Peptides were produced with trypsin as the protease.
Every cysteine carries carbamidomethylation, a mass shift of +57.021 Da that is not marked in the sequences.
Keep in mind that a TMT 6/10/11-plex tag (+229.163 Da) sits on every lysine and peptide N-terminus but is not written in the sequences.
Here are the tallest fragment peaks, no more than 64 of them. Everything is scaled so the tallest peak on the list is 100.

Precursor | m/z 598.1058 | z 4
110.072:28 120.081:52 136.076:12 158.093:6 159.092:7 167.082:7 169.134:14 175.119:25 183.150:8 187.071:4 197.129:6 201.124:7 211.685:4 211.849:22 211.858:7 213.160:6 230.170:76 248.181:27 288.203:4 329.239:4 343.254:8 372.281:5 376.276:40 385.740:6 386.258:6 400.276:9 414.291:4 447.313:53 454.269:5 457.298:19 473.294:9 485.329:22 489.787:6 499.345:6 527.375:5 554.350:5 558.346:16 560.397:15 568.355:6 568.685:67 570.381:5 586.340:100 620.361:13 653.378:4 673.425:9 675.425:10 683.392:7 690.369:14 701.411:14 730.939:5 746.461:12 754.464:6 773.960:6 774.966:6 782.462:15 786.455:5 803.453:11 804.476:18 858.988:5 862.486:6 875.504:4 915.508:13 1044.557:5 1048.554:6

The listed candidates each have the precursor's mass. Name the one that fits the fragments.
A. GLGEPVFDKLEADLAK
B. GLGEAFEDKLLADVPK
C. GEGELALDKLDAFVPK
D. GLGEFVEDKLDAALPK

Candidate A, GLGEPVFDKLEADLAK.

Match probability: 0.99
Peak identities: y_1 (376.28); y_2 (447.31); y_3 (560.40); y_4 (675.43); y_5 (746.46); y_6 (875.50); y_8 2+ (673.43); y_9 2+ (730.94); y_10 2+ (804.48); b_2 (400.28); b_3 (457.30); b_4 (586.34); b_5 (683.39); b_6 (782.46); b_8 (1044.56); b_9 2+ (701.41); b_13 2+ (915.51); a_2 (372.28); a_4 (558.35); a_6 (754.46); internal PV-CO (169.13); internal GE (187.07); internal PV (197.13); internal DK (473.29); internal FDK (620.36); immonium F (120.08); intact tag (230.17)